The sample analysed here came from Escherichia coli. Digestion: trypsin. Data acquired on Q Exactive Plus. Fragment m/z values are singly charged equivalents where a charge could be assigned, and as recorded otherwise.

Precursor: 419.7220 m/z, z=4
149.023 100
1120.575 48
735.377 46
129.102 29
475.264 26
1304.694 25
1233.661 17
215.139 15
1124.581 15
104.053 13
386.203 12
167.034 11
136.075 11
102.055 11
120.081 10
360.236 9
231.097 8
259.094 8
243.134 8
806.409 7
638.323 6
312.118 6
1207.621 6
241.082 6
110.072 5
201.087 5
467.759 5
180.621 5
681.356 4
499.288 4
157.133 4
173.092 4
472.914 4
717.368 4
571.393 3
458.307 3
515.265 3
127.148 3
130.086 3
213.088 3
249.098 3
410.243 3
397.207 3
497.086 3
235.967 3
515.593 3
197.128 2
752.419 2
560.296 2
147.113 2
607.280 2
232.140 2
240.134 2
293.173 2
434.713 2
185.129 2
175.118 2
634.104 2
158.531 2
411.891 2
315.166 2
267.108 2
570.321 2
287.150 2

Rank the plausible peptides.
{"IEEALGEKAPYN[+0.9840]GRK": 0.99}

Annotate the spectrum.
1120.58 is y_10, 735.38 is y_6, 129.10 is y_1-H2O, 475.26 is y_4, 1304.69 is y_12, 1233.66 is y_11, 215.14 is a_2, 386.20 is internal-GEKA, 136.08 is immonium Y, 102.06 is immonium E, 360.24 is y_3, 231.10 is internal-EE-CO, 259.09 is internal-EE, 243.13 is b_2, 806.41 is y_7, 638.32 is y_5, 241.08 is internal-EE-H2O, 201.09 is internal-EA, 467.76 is y_8 2+, 180.62 is y_3 2+, 157.13 is internal-AL-CO, 173.09 is internal-EA-CO, 717.37 is y_13 2+, 130.09 is y_1-NH3, 147.11 is y_1, 185.13 is internal-AL, 411.89 is y_11 3+, 315.17 is internal-GEK

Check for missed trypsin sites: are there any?
Yes, 2; the enzyme did not cut after K8 and R14.

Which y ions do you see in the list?
y1, y3, y4, y5, y6, y7, y8, y10, y11, y12 and y13.

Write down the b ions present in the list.
b2.